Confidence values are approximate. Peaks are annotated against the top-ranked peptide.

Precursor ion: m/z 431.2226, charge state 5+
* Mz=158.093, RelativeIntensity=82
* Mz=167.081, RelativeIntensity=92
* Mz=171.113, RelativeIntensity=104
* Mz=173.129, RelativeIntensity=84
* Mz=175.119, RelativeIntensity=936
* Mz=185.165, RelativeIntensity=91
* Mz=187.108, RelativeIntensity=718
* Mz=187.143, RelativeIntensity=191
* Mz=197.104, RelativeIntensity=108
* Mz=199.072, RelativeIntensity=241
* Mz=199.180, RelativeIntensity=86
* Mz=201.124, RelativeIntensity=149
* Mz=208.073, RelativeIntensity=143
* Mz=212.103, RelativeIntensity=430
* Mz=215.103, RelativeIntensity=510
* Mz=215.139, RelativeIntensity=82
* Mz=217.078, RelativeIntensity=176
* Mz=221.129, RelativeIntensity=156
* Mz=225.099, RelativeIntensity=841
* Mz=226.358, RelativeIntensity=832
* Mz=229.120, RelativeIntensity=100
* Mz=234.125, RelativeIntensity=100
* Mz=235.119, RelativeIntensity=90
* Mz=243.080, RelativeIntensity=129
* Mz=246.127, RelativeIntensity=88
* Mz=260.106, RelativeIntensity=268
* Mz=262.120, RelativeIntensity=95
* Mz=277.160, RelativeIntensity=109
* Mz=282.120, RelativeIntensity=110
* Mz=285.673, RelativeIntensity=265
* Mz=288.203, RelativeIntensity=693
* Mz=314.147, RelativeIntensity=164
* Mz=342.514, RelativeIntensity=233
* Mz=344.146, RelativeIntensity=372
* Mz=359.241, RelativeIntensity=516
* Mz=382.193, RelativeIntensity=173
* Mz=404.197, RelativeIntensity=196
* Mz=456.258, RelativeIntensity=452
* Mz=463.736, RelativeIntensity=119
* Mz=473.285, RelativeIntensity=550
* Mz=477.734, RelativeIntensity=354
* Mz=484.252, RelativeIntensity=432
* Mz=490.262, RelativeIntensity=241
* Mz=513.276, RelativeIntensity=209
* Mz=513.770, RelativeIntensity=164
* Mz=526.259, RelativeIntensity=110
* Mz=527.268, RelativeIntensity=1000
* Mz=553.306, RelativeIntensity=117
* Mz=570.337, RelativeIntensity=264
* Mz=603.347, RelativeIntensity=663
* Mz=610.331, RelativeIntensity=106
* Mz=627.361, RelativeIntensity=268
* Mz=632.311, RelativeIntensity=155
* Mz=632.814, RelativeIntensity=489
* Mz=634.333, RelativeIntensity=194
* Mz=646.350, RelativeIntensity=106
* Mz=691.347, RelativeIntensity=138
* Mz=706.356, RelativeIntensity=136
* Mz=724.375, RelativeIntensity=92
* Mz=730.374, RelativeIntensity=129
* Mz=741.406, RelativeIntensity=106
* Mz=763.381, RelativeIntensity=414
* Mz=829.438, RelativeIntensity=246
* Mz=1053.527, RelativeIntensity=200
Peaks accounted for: 175.119: y1 | 288.203: y2 | 359.241: y3 | 473.285: y4 | 570.337: y5 | 285.673: y5^2 | 627.361: y6 | 741.406: y7 | 225.099: b2 | 282.120: b3 | 404.197: b7^2 | 477.734: b8^2 | 1053.527: b9 | 527.268: b9^2 | 632.814: b11^2 | 706.356: b12^2 | 158.093: y1-17 | 456.258: y4-17 | 553.306: y5-17 | 277.160: y5-17^2 | 610.331: y6-17 | 724.375: y7-17 | 197.104: a2 | 212.103: internal PN | 234.125: internal NF-28 | 235.119: internal PH | 262.120: internal NF
Possible peptides:
* SHGYKPHFVPNFNGPNAIR: 0.99
Modified residues: none
Elemental formula: C99H142N30O25
Matched intensity: 51%
Cleavages seen: 13 of 18
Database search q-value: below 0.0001
Precursor neutral mass: 2151.077 Da

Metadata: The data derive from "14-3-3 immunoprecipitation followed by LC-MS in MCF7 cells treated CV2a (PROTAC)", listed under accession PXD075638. In terms of species, the sample is from Homo sapiens. Recorded for this sample: strain: MCF7; material: cells; extract: pan-14-3-3 immunoprecipitation. The proteins had been digested by trypsin. Measured on Orbitrap Exploris 480 (HCD).